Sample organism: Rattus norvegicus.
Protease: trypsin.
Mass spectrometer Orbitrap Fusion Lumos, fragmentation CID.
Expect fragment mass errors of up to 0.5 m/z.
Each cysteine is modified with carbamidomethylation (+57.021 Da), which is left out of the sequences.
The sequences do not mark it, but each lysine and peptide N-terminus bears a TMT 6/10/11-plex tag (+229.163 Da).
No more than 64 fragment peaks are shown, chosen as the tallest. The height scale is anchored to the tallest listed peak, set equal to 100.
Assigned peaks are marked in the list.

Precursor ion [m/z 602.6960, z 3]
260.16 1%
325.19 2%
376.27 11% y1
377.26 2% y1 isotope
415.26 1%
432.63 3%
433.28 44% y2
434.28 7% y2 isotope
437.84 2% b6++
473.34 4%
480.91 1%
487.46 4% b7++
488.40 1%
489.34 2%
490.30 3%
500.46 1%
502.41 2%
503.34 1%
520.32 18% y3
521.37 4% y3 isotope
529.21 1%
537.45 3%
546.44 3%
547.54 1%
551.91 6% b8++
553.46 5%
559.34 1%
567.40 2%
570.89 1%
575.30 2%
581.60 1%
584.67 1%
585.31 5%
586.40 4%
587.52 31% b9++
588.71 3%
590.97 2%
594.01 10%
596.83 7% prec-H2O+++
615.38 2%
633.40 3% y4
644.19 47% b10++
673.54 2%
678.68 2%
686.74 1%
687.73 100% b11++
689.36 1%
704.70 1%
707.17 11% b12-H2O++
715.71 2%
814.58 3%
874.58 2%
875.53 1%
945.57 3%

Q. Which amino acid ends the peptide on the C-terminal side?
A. Lysine (K)

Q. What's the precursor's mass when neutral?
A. 1805.066 Da, where the mass equals 3 times (m/z − 1.00728).

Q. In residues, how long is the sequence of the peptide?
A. 13 residues.

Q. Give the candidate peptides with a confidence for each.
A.
- EFALAIVEALSGK	firm

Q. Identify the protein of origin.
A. Parkinson disease protein 7 homolog (Park7, O88767), residues 163 to 175.

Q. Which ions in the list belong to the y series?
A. y1, y2, y3 and y4.